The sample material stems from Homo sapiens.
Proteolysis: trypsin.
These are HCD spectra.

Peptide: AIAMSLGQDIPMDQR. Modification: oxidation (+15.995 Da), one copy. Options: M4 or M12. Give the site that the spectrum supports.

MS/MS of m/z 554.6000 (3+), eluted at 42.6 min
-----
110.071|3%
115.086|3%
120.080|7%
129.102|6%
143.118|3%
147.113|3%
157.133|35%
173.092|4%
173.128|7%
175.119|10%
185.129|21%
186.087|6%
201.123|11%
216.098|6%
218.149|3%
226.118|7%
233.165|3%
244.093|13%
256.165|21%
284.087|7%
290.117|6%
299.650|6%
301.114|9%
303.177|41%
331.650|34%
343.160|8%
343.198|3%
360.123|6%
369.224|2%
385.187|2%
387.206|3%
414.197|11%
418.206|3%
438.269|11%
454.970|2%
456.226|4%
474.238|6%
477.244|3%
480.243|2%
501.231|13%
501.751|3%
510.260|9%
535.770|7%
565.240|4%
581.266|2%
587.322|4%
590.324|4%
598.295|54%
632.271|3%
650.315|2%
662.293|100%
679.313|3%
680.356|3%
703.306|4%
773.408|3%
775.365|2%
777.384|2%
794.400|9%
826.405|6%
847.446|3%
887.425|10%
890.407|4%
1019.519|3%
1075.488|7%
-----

The site is M12: AIAMSLGQDIPM(+15.99)DQR. M12 accounts for y5++ at 331.650, y5 at 662.293 and b9 at 887.425, which M4 cannot do.

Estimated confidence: fairly high, 90%
Assignments: 157.133 -> a2; 173.128 -> SL-CO internal; 175.119 -> y1; 185.129 -> b2; 186.087 -> GQ internal; 201.123 -> SL internal; 216.098 -> QD-CO internal; 244.093 -> QD internal; 256.165 -> b3; 290.117 -> AMS internal; 299.650 -> y5-CH4SO++; 301.114 -> GQD internal; 303.177 -> y2; 331.650 -> y5++; 360.123 -> PM(+15.99)D internal; 387.206 -> b4; 414.197 -> LGQD internal; 418.206 -> y3; 456.226 -> b5-H2O; 474.238 -> b5; 565.240 -> y4; 587.322 -> b6; 598.295 -> y5-CH4SO; 662.293 -> y5; 826.405 -> y7-CH4SO; 887.425 -> b9; 890.407 -> y7; 1075.488 -> y9